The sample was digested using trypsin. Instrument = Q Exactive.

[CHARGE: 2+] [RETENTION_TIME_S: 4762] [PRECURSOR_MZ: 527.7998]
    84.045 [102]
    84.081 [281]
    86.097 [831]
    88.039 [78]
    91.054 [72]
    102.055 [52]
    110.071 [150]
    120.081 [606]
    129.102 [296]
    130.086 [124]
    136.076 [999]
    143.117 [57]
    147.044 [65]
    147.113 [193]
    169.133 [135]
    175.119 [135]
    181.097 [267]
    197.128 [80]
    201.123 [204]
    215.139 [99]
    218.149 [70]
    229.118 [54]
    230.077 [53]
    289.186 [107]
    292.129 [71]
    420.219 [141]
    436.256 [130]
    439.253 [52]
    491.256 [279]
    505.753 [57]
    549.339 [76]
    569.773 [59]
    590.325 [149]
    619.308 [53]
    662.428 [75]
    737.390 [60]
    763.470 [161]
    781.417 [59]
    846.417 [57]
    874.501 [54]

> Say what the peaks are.
Q-NH3 immonium (84.05), K-NH3 immonium (84.08), L/I immonium (86.10), F immonium (120.08), y1-H2O (129.10), y1-NH3 (130.09), Y immonium (136.08), y1 (147.11), int(TL-H2O) (197.13), y2-NH3 (201.12), int(TL) (215.14), y2 (218.15), y3 (289.19), b2 (292.13), y4 (436.26), y5 (549.34), y6 (662.43), y7 (763.47), y8-NH3 (874.50)

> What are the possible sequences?
1. YQTLLFAAK | 0.99
Probable co-eluting peptide: EKQEAIFFVAGTSR, charge 3, m/z 528.28; its peaks: y1 (175.12), y4 (420.22), y5 (491.26), y6 (590.33), y7 (737.39)